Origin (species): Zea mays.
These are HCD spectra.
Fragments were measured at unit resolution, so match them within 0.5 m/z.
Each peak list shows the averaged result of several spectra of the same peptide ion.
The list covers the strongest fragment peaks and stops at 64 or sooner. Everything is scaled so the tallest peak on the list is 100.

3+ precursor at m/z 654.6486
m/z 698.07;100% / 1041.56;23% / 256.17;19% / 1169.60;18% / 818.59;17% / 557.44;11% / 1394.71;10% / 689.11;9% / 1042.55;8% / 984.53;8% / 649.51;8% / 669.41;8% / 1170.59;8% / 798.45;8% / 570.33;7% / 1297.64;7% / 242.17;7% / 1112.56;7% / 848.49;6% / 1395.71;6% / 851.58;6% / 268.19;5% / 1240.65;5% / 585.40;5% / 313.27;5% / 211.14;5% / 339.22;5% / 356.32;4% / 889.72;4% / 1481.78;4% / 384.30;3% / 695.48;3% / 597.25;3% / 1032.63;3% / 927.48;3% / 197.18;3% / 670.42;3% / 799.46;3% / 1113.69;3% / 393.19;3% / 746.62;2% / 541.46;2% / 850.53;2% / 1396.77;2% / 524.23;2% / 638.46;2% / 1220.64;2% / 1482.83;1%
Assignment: LAAAGPSPGAGAGGEEVEHER
How sure: near certain
Modified residues: none
Monoisotopic mass: 1960.9239 Da
Intensity explained: 80%
Bonds covered: 16 of 20
Labelled peaks:
m/z 698.07;100% (y14^2) / 1041.56;23% (y9) / 256.17;19% (b3) / 1169.60;18% (y11) / 818.59;17% (y17^2) / 557.44;11% (unassigned) / 1394.71;10% (y14) / 689.11;9% (y14-H2O^2) / 1042.55;8% (y9 13C) / 984.53;8% (y8) / 649.51;8% (y13^2) / 669.41;8% (y5) / 1170.59;8% (y11 13C) / 798.45;8% (y6) / 570.33;7% (y4) / 1297.64;7% (y13) / 242.17;7% (unassigned) / 1112.56;7% (y10) / 848.49;6% (unassigned) / 1395.71;6% (y14 13C) / 851.58;6% (unassigned) / 268.19;5% (unassigned) / 1240.65;5% (y12) / 585.40;5% (y11^2) / 313.27;5% (unassigned) / 211.14;5% (unassigned) / 339.22;5% (unassigned) / 356.32;4% (a5) / 889.72;4% (y19^2) / 1481.78;4% (y15) / 384.30;3% (b5) / 695.48;3% (unassigned) / 597.25;3% (unassigned) / 1032.63;3% (unassigned) / 927.48;3% (y7) / 197.18;3% (unassigned) / 670.42;3% (y5 13C) / 799.46;3% (y6 13C) / 1113.69;3% (y10 13C) / 393.19;3% (unassigned) / 746.62;2% (unassigned) / 541.46;2% (unassigned) / 850.53;2% (b11) / 1396.77;2% (unassigned) / 524.23;2% (unassigned) / 638.46;2% (unassigned) / 1220.64;2% (unassigned) / 1482.83;1% (y15 13C)